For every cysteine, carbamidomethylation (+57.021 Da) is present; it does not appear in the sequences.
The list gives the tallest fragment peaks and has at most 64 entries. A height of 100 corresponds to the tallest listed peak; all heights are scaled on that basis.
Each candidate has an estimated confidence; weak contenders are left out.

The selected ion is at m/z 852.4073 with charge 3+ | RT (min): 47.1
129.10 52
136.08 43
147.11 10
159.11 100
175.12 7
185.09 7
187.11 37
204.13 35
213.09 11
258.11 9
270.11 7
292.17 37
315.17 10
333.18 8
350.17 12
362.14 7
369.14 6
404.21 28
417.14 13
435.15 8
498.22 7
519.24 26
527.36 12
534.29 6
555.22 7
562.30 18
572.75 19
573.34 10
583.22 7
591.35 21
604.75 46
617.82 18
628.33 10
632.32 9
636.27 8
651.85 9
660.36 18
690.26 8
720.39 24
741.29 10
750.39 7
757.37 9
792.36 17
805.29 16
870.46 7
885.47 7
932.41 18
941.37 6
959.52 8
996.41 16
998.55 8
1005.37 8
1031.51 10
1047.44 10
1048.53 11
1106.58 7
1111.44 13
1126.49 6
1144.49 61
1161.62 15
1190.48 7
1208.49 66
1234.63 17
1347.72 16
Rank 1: SVYKLEKEEQIPDGM[Oxidation]CIDAEGK
Estimated probability: 99%
Elemental formula: C108H175N27O40S2; Monoisotopic mass: 2554.1931 Da; Precursor error: +2.7 ppm; Protein match: Regucalcin (RGN, Q15493); Species: Homo sapiens; Precursor neutral mass: 2554.200 Da; Order taken from the database: S1-V2, K4-L5, K7-E9, G14-M15
Assignments: y1-H2O 129.10 | Y immonium 136.08 | y1 147.11 | a2 159.11 | internal-PD-CO 185.09 | b2 187.11 | y2 204.13 | internal-PD 213.09 | internal-EQ 258.11 | internal-PDG 270.11 | internal-YK 292.17 | y3-H2O 315.17 | y3 333.18 | b3 350.17 | y4 404.21 | internal-PDGM[Oxidation] 417.14 | y5 519.24 | internal-YKLE 534.29 | y11-CH4SO^2 572.75 | b5-H2O 573.34 | b5 591.35 | y11^2 604.75 | b10^2 617.82 | y6 632.32 | internal-PDGM[Oxidation]CI 690.26 | b6 720.39 | y7 792.36 | y9-CH4SO 932.41 | b8-H2O 959.52 | y9 996.41 | y10-CH4SO 1047.44 | b9 1106.58 | y10 1111.44 | y11-CH4SO 1144.49 | y11-H2O 1190.48 | y11 1208.49 | b10 1234.63 | b11 1347.72

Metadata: Species sampled: Homo sapiens. Experimental condition: clinical group: histologically normal; time: fetal; material: liver; extract: basic reversed-phase peptide fractionation; method: basic reversed-phase fractionation, LTQ Orbitrap Elite; fraction: 34. The peptides result from digestion with trypsin. Tandem mass spectra were obtained by HCD.